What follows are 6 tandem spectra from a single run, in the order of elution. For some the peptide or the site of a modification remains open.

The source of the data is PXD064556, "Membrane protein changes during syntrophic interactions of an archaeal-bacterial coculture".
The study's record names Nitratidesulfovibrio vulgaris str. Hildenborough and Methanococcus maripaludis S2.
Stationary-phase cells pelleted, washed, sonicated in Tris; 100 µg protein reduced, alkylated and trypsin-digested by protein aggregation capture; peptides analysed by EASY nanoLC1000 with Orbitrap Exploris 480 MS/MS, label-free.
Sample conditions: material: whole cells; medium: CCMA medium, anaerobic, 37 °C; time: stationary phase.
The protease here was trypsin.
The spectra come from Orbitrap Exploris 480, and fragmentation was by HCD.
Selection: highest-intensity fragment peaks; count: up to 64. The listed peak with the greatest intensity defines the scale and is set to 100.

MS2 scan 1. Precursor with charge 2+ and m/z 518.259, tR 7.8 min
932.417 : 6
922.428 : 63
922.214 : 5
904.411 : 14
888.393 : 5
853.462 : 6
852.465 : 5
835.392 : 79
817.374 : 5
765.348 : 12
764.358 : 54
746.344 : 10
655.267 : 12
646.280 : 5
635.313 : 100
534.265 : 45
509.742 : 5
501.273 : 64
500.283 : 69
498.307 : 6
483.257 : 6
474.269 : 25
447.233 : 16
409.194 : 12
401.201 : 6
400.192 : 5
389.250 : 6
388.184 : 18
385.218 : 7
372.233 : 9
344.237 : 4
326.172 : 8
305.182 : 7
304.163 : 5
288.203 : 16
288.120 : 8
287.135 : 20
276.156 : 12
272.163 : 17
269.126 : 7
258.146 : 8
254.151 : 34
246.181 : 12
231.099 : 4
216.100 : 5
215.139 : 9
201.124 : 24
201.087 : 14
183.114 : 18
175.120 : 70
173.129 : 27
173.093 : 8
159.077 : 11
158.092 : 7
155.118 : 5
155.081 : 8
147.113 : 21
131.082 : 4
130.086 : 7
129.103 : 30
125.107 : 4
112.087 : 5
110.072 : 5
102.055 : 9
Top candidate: LSAETSANSR
Match confidence: almost certain, 99%
Theoretical neutral mass: 1034.4993 Da
From protein: CusB-like barrel-sandwich hybrid domain-containing protein (DVU_2636, Q728G7)
Annotation: y6+ 635.313, y8+ 835.392, y1+ 175.120, y9+ 922.428, y7+ 764.358, y5+ 534.265, b3-H2O+ 254.151, a2+ 173.129, b2+ 201.124, b2-H2O+ 183.114, b3+ 272.163, y4+ 447.233, AE internal 201.087, y9-H2O+ 904.411, y8-H2O++ 409.194, SA internal 159.077, y7-H2O+ 746.344, imm E 102.055, SAE internal 288.120, AE-CO internal 173.093, y1-NH3+ 158.092, b4+ 401.201, precursor-NH3++ 509.742, imm R-NH3 112.087, y8-H2O+ 817.374, ET internal 231.099, SA-CO internal 131.082

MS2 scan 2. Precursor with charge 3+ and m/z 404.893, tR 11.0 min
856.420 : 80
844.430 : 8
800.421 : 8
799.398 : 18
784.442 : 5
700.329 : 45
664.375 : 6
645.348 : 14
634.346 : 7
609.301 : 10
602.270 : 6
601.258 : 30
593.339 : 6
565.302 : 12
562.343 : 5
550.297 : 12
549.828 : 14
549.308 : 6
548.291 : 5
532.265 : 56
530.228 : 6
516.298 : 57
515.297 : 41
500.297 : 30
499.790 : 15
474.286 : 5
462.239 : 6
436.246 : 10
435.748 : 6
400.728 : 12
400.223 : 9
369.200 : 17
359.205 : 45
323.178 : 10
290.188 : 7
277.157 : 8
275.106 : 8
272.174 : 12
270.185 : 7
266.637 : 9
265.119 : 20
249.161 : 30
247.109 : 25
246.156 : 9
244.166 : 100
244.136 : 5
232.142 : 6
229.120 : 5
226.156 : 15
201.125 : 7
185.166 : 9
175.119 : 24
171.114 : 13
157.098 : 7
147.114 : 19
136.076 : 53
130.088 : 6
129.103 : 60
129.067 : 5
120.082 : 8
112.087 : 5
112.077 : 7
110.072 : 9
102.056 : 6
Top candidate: LGVVAEREDPK
Match confidence: highly likely, 90%
Theoretical neutral mass: 1211.6510 Da
From protein: Biopolymer transport protein, ExbD/TolR family (DVU_3100, Q726K7)
Annotation: y2+ 244.166, y1-H2O+ 129.103, y1+ 147.114, y2-H2O+ 226.156, b2+ 171.114, y10++ 550.297, y7+ 844.430, b3+ 270.185, y1-NH3+ 130.088, imm E 102.056, imm R-NH3 112.087

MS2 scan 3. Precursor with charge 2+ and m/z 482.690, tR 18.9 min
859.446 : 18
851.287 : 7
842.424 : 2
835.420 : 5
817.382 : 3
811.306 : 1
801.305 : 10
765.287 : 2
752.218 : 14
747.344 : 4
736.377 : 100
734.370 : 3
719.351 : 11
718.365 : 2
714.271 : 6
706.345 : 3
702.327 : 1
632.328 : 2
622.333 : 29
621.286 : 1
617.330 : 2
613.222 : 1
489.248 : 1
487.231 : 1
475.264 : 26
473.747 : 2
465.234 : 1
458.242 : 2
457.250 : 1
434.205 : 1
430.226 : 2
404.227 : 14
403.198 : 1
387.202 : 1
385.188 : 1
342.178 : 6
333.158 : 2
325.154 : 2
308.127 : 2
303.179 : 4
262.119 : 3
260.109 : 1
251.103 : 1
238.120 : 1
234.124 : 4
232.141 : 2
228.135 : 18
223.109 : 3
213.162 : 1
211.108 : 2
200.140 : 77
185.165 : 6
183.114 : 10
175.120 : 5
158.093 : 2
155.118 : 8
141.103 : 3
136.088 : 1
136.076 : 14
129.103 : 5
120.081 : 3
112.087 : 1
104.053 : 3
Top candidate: YYDDNM[Oxidation]K
Match confidence: about even, 60%
Annotation: imm Y 136.076, y6+ 801.305, y1-H2O+ 129.103, imm M 104.053
Probably mixed in: NINFATAGR [z=2] - y1+ 175.120, b2+ 228.135, y2+ 232.141, y3+ 303.179, b3+ 342.178, y4+ 404.227, y5+ 475.264, b4+ 489.248, y6+ 622.333, y7+ 736.377

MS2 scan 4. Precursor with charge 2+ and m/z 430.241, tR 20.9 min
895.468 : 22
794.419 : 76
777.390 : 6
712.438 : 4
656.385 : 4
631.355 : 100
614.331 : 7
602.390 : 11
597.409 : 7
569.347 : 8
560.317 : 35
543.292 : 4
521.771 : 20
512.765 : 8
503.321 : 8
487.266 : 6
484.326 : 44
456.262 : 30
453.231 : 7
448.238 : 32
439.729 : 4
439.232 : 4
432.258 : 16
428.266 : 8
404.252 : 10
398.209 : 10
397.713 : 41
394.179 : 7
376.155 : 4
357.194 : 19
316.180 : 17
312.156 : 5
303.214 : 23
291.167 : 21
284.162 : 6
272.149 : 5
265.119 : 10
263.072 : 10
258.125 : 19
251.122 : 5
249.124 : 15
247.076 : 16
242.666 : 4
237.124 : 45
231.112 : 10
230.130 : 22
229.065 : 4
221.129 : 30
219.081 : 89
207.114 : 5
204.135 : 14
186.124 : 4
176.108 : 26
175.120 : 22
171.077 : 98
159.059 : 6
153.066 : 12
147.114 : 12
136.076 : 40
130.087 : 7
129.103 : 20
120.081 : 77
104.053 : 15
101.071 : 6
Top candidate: M[Oxidation]DIPVIR
Match confidence: highly likely, 90%
Theoretical neutral mass: 858.4633 Da
From protein: Hydrogenase accessory protein HypB (hypB, Q729M1)
Annotation: y4+ 484.326, y1+ 175.120, imm M 104.053, b2+ 263.072, y5+ 597.409, b3-CH4SO+ 312.156, y6+ 712.438, b3+ 376.155, y4++ 242.666
Probably mixed in: DMFTYAQEKR [z=3] - b2+ 247.076, y2+ 303.214, y3+ 432.258, y4+ 560.317, y5+ 631.355, y6+ 794.419, y7+ 895.468

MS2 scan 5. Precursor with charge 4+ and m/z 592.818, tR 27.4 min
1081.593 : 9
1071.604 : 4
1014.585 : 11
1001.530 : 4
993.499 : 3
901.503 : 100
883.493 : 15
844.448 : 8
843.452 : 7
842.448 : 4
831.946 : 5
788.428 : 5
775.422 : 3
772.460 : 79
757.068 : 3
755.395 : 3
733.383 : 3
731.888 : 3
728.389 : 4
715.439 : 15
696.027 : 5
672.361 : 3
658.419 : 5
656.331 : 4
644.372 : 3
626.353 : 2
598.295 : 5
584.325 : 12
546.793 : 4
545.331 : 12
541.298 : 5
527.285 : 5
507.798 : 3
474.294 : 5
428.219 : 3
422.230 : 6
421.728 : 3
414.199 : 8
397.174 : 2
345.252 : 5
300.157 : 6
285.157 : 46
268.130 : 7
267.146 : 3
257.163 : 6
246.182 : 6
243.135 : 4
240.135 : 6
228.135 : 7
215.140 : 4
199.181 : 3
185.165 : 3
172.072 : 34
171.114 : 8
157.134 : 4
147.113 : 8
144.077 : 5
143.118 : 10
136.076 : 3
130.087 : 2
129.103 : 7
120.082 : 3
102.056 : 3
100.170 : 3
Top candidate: VALVMDHFTPQKDIEAAQQVK
Match confidence: highly likely, 90%
Theoretical neutral mass: 2367.2257 Da
From protein: 3-isopropylmalate dehydratase large subunit (leuC, Q726X4)
Annotation: a2+ 143.118, b2+ 171.114, y1+ 147.113, y1-H2O+ 129.103, y2+ 246.182, y13++ 728.389, y9+ 1001.530, imm F 120.082, y19+++ 733.383, imm E 102.056, y6+ 644.372, y17++ 993.499, y20+++ 757.068, y1-NH3+ 130.087
Probably mixed in: NGLEGGLAEVVK [z=2] - b2+ 172.072, b3+ 285.157, y3+ 345.252, b4+ 414.199, y4+ 474.294, y5+ 545.331, y6+ 658.419, y7+ 715.439, y8+ 772.460, y9+ 901.503, y10+ 1014.585, y11+ 1071.604

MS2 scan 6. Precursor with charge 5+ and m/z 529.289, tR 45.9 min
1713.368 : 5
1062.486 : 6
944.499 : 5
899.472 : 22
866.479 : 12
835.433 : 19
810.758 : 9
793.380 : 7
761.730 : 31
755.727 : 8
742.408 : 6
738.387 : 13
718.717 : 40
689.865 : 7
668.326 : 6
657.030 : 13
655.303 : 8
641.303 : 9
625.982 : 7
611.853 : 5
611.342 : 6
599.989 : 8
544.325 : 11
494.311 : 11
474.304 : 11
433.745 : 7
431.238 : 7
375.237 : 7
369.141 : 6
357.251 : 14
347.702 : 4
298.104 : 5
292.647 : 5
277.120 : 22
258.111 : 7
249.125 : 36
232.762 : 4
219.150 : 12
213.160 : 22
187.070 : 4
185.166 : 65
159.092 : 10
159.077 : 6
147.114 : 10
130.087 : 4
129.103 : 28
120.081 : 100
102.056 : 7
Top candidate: IVFEGEAVKWFDELLKEDHPLK
Match confidence: almost certain, 99%
Theoretical neutral mass: 2641.3792 Da
From protein: Conserved hypothetical Archael protein (MMP1161, Q6LY32)
Annotation: imm F 120.081, a2+ 185.166, y18+++ 718.717, FE-CO internal 249.125, y19+++ 761.730, y1-H2O+ 129.103, b2+ 213.160, FE internal 277.120, y14++ 899.472, y13++ 835.433, y3+ 357.251, y6+ 738.387, y7+ 866.479, y4+ 494.311, y1+ 147.114, imm W 159.092, y20+++ 810.758, y14+++ 599.989, GEA internal 258.111, y7++ 433.745, imm E 102.056, y10++ 611.342, y12++ 742.408, EG-CO internal 159.077, b16-NH3++ 944.499, EG internal 187.070, y1-NH3+ 130.087